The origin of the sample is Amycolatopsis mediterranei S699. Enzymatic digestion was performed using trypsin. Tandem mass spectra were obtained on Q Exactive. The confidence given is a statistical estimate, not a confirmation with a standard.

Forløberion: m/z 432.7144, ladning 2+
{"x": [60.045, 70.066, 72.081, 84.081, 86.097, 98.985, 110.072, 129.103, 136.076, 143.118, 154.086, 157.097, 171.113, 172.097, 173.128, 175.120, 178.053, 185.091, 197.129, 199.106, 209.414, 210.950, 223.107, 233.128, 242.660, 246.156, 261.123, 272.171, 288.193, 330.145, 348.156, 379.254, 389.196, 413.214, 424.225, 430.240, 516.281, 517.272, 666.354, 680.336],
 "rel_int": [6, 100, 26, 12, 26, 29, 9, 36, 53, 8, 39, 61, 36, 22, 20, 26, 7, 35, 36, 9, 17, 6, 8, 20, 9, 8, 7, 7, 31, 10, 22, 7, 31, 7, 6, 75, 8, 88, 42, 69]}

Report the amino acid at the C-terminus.
R, arginine.

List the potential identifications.
SPYSPASR
Confidence: 99%

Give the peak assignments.
imm. P (70.066) | y5 (517.272) | y4 (430.240) | y6 (680.336) | a2 (157.097) | imm. Y (136.076) | b2 (185.091) | y7++ (389.196) | y1 (175.120) | b3 (348.156) | internal-PY-CO (233.128) | b3-H2O (330.145) | y4-NH3 (413.214) | internal-PY (261.123) | a1 (60.045)

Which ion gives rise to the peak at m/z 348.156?
m/z 348.156 is assigned as b3, that is, the first 3 residues (SPY), charge 1+.

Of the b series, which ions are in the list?
b2 and b3.